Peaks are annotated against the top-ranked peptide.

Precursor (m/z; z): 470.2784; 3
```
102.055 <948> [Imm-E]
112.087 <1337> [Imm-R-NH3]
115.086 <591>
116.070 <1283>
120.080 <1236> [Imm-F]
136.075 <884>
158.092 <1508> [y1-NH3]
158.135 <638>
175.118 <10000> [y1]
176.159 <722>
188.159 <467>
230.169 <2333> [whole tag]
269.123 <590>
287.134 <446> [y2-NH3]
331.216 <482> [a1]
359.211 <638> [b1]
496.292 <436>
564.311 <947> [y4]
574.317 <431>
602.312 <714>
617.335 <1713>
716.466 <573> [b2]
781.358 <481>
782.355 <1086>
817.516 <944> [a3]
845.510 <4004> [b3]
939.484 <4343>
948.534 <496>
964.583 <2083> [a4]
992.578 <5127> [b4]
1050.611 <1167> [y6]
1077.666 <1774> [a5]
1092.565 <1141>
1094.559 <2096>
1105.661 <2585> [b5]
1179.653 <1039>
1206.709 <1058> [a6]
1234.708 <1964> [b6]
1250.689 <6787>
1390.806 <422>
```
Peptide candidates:
1) (tmt)-EK(tmt)EFLER, 0.98
Modified residues: a TMT 6/10/11-plex tag on the N-terminus and a TMT 6/10/11-plex tag on K2
Calculated monoisotopic mass: 1407.8128 Da
Error: +0.4 ppm
Explained intensity: 61%
Bond coverage: 6 of 6
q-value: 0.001
Organism: Nematostella vectensis

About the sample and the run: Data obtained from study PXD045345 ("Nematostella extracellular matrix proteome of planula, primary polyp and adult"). Species: Nematostella vectensis. The sample: material: decellularized mesoglea (extracellular matrix). Proteolysis: trypsin. For these measurements the instrument was Q Exactive.